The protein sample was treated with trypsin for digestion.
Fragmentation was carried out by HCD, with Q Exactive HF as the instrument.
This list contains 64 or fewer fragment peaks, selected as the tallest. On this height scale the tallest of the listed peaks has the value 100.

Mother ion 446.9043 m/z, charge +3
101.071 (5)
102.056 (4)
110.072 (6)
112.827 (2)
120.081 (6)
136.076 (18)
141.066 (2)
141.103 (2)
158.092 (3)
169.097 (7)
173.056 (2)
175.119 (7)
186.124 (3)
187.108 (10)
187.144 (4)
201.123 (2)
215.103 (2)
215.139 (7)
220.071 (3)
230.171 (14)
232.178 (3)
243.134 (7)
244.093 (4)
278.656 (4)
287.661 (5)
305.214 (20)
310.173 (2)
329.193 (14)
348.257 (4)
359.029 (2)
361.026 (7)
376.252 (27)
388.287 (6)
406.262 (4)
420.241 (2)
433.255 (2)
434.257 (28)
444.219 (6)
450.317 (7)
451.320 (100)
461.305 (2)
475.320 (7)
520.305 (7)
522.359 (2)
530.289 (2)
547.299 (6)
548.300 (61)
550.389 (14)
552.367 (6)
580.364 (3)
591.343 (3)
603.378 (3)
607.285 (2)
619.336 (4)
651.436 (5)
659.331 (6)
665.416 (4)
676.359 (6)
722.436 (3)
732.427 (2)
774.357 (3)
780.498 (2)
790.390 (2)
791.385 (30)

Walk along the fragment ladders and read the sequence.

The precursor is at m/z 446.9043, its charge is 3+, and its neutral mass is 1337.691 Da.

y ladder, read from the C-terminal end, beginning with water plus a proton (19.018):
y1 175.119: +156.101 = R
y3 329.193: +154.074 = perhaps G + P (order unknown)
y4 444.219: +115.026 = a gap consistent with D
y5 607.285: +163.066 = Y
Gap from the last y ion to MH+: 731.41 = a gap that this step does not resolve

b ladder, read from the N-terminal end, beginning with a proton (1.007):
b1 376.252: +375.245 = A with the terminal +304.21
b2 475.320: +99.068 = V
b3 603.378: +128.058 = Q
b4 732.427: +129.049 = E

So far the sequence reads [TMTpro]-AVQEY(115.026 Da)(154.074 Da)R, with masses in place of the unread parts.

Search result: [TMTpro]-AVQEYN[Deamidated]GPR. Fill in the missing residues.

The gap of 115.026 is N[Deamidated], calculated 115.027.
The gap of 154.074 is GP, calculated 154.074.
Whole peptide: calculated 1337.690 Da, measured 1337.691.

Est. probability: 99%
Fragment annotation: y1 175.119, y3 329.193, y4 444.219, y5 607.285, b1 376.252, b2 475.320, b3 603.378, b4 732.427, y1-NH3 158.092, a1 348.257, immonium Q 101.071, immonium E 102.056, immonium Y 136.076, tag ion 305.214